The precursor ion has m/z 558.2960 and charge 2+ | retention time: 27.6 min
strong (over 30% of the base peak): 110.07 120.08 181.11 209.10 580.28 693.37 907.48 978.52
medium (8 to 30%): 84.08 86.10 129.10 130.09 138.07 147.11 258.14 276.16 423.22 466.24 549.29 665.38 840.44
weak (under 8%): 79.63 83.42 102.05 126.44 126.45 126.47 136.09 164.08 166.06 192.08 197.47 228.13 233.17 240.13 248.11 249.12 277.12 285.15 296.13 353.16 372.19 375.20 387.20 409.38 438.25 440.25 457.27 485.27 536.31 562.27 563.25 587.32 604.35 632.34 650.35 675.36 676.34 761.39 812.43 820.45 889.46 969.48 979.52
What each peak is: y1 +K (147.11), y2 +E (276.16), y3 +F (423.22), y4 +L (536.31), y5 +N (650.35), y7 +GI (820.45), y8 +S (907.48), y9 +A (978.52), b2 +HA (209.10), b3 +S (296.13), b4 +G (353.16), b5 +I (466.24), b6 +N (580.28), b7 +L (693.37), b8 +F (840.44), b9 +E (969.48), y1-H2O (129.10), y1-NH3 (130.09), y2-H2O (258.14), y5-H2O (632.34), b6-H2O (562.27), b6-NH3 (563.25), b7-H2O (675.36), b7-NH3 (676.34), a2 (181.11), a5 (438.25), a7 (665.38), p-H2O(2+) (549.29), IN internal (228.13), FE-CO internal (249.12), FE internal (277.12), GIN internal (285.15), SGIN internal (372.19), immonium K-NH3 (84.08), immonium L/I (86.10), immonium E (102.05), immonium H (110.07), immonium F (120.08)
Peptide: HASGINLFEK (99%)
Formula: C50H78N14O15 | Monoisotopic mass: 1114.5771 Da | Mass error: +0.3 ppm | Explained intensity: 91% | Bond coverage: 9 of 9 | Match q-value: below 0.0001

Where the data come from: The sample was taken from Sordaria macrospora. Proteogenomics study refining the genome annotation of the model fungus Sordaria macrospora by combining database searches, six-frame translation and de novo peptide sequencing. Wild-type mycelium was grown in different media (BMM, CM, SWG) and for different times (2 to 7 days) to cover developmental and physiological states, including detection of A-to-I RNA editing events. Experimental condition: strain: R19027 (wild type); genotype: wild type; genome: PRJNA391581; material: mycelium; time: 7 days; medium: BMM liquid medium; method: trypsin digestion, pH 8. For digestion, trypsin was used.